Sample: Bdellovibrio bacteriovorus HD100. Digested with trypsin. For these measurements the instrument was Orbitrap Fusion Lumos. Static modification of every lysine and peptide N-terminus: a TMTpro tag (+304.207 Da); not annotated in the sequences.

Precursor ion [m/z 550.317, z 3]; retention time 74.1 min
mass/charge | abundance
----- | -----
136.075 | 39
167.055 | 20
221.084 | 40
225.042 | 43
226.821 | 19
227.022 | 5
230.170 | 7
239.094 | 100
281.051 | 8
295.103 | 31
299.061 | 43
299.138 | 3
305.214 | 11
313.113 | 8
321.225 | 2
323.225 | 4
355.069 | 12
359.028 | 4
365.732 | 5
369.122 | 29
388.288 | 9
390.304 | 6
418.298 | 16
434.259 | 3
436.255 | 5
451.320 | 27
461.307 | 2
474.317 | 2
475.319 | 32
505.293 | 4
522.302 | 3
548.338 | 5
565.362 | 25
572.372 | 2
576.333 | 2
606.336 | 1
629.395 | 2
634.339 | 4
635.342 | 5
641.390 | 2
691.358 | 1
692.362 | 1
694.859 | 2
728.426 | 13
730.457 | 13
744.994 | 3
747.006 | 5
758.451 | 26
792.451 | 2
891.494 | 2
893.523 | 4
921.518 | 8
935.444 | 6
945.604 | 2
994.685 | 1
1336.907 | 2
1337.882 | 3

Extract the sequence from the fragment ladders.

The precursor is at m/z 550.317, its charge is 3+, and its neutral mass is 1647.929 Da.

With water plus a proton (19.018) as the starting point, the y ladder from the C-terminus reads:
y1 451.320: +432.302 = K(+304.21)
y2 565.362: +114.042 = N
y3 728.426: +163.064 = Y
y4 891.494: +163.068 = Y
Last y -> MH+ (whole peptide): 757.44 = a stretch that the mass alone does not identify

b ladder, starting at 1.007 for a proton, read from the N-terminus:
b1 418.298: +417.291 = L/I with the terminal +304.21
b2 475.319: +57.021 = G
b3 572.372: +97.053 = P
b4 758.451: +186.079 = W
b5 921.518: +163.067 = Y
Whole peptide (MH+, less water) minus the last b ion: 709.41 = a stretch that the mass alone does not identify

Matched to IGPWYYNK, 1647.927 Da calc. The ladders do not distinguish L from I.

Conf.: 0.99
Fragment ions:
immonium Y	136.08
whole tag	305.21
a1	390.30
b1	418.30
y1	451.32
b2	475.32
y2-NH3	548.34
y2	565.36
b3	572.37
y3	728.43
a4	730.46
b4	758.45
y4	891.49
a5	893.52
b5	921.52